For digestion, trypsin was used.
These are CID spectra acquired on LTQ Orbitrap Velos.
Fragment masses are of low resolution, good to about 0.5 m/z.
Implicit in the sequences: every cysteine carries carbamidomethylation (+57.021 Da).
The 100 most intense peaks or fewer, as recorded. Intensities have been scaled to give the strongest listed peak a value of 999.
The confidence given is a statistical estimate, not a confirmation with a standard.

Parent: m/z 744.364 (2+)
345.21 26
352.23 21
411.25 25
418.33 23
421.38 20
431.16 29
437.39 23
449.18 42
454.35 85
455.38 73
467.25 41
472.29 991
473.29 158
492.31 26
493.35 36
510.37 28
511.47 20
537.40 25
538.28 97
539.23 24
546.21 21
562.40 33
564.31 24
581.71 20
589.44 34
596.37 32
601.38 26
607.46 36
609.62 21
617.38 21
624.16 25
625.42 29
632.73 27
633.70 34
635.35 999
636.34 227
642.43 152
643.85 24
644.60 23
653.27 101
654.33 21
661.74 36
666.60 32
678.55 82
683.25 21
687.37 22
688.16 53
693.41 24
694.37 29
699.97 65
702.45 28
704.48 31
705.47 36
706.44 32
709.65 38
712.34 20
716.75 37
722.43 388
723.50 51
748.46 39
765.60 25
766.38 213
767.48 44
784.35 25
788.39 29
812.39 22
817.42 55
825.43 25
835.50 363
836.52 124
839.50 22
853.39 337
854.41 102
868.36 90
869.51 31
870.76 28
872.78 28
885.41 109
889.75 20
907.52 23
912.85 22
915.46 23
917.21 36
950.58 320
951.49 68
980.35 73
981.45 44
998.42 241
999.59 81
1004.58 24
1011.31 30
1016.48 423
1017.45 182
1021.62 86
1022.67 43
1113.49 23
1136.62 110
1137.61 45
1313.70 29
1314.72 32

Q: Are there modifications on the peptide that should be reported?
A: No modifications to list.

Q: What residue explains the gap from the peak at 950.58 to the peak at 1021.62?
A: Subtraction gives 71.04, which matches the residue mass of alanine (A) (71.04).

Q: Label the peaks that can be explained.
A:
- 472.29: y4
- 635.35: y5 +Y
- 722.43: y6 +S
- 835.50: y7 +L
- 950.58: y8 +D
- 1021.62: y9 +A
- 1136.62: y10 +D
- 642.43: y11 2+ +F
- 352.23: b3 +GFF
- 467.25: b4 +D
- 538.28: b5 +A
- 653.27: b6 +D
- 766.38: b7 +L
- 853.39: b8 +S
- 1016.48: b9 +Y
- 1113.49: b10 +P
- 1313.70: b12 +TV
- 454.35: y4-H2O
- 617.38: y5-H2O
- 704.48: y6-H2O
- 1004.58: y9-NH3
- 449.18: b4-H2O
- 748.46: b7-H2O
- 998.42: b9-H2O
- 510.37: a5
- 825.43: a8
- 473.29: y4 isotope
- 539.23: b5 isotope
- 636.34: y5 isotope
- 654.33: b6 isotope
- 723.50: y6 isotope
- 767.48: b7 isotope
- 836.52: y7 isotope
- 854.41: b8 isotope
- 951.49: y8 isotope
- 999.59: b9-H2O isotope
- 1017.45: b9 isotope
- 1022.67: y9 isotope
- 1137.61: y10 isotope

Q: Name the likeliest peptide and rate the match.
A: GFFDADLSYPTVR (0.99)

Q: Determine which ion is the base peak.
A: The peak at m/z 635.35 is assigned to y5, which represents the last 5 residues (YPTVR), charge 1+.

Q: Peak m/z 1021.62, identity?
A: It is y9 at m/z 1021.62: the last 9 residues (ADLSYPTVR), charge 1+.

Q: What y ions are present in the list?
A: y4, y5, y6, y7, y8, y9, y10 and y11.